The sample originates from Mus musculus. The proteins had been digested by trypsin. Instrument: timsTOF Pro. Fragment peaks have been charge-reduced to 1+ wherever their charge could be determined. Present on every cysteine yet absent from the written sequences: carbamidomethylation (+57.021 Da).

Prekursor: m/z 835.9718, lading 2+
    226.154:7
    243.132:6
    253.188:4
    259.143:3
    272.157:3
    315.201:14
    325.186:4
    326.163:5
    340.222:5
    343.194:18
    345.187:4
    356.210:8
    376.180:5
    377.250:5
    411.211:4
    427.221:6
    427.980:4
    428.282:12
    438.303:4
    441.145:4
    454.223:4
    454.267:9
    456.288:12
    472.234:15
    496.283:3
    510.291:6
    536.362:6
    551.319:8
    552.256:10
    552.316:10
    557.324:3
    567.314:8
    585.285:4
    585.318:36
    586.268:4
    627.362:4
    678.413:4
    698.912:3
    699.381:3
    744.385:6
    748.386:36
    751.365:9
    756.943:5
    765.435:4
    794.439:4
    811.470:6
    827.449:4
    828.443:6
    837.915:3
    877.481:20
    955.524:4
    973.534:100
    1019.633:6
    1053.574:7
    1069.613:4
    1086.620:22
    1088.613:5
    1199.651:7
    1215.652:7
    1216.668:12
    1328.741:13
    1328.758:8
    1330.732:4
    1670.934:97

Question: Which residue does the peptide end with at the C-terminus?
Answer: K, that is, lysine.

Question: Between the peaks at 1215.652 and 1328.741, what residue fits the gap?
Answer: For a gap of 113.089, the match is leucine or isoleucine (L/I), with residue mass 113.084.

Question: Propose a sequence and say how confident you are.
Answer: ASALLELPKPVEFEK (0.99)

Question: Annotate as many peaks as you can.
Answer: 226.154 (int. PK); 243.132 (int. LE); 272.157 (int. SAL); 315.201 (a4); 325.186 (b4-18); 343.194 (b4); 454.267 (int. KPVE); 456.288 (b5); 551.319 (int. PKPVE); 552.256 (y4); 557.324 (a6); 567.314 (b6-18); 585.318 (b6); 748.386 (y6); 756.943 (y13(2+)); 827.449 (precursor-17(2+)); 955.524 (y8-18); 973.534 (y8); 1069.613 (y9-17); 1086.620 (y9); 1215.652 (y10); 1328.741 (y11); 1670.934 (precursor)

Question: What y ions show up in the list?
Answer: y4, y6, y8, y9, y10, y11 and y13.

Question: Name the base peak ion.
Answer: At m/z 973.534 the ion is y8, which denotes the last 8 residues (PKPVEFEK), charge 1+.

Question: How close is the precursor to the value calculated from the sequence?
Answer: Calculated m/z: 835.9718; error: 0.0 ppm.

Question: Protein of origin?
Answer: Cilia- and flagella-associated protein 44 (Cfap44, E9Q5M6), residues 1319 to 1333.